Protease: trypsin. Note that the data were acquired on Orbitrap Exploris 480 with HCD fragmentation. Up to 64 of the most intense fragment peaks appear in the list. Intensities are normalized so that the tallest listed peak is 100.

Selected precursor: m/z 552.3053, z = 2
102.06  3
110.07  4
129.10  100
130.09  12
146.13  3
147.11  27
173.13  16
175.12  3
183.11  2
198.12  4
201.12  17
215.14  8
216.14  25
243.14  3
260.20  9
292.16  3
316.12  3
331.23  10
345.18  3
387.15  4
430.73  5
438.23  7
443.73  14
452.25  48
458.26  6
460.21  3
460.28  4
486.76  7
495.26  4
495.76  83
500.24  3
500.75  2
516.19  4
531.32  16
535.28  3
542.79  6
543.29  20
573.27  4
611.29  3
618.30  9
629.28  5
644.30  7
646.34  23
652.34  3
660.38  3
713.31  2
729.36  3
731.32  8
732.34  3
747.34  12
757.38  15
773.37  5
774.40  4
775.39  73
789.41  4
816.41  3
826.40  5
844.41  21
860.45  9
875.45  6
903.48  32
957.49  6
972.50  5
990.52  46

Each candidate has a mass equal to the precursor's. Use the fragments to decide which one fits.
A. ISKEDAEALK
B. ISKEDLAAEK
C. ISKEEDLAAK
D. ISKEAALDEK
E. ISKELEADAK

Select A (ISKEDAEALK). Tally of matched b and y ions: 16 for A, 11 for B, 11 for C, 10 for D and 11 for E.

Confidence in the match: 99%
Explained peaks:
immonium E: 102.06
y1-H2O: 129.10
y1-NH3: 130.09
y1: 147.11
a2: 173.13
b2-H2O: 183.11
int(SK-H2O): 198.12
b2: 201.12
int(SK): 216.14
y2: 260.20
int(EDA): 316.12
y3: 331.23
int(SKE): 345.18
int(DAEA): 387.15
y8-NH3++: 443.73
y8++: 452.25
b4: 458.26
int(SKED): 460.21
y4: 460.28
y9-H2O++: 486.76
y9++: 495.76
y5: 531.32
y6: 646.34
y7-H2O: 757.38
b7: 773.37
y7: 775.39
a8: 816.41
b8-H2O: 826.40
b8: 844.41
y8: 903.48
b9: 957.49
y9-H2O: 972.50
y9: 990.52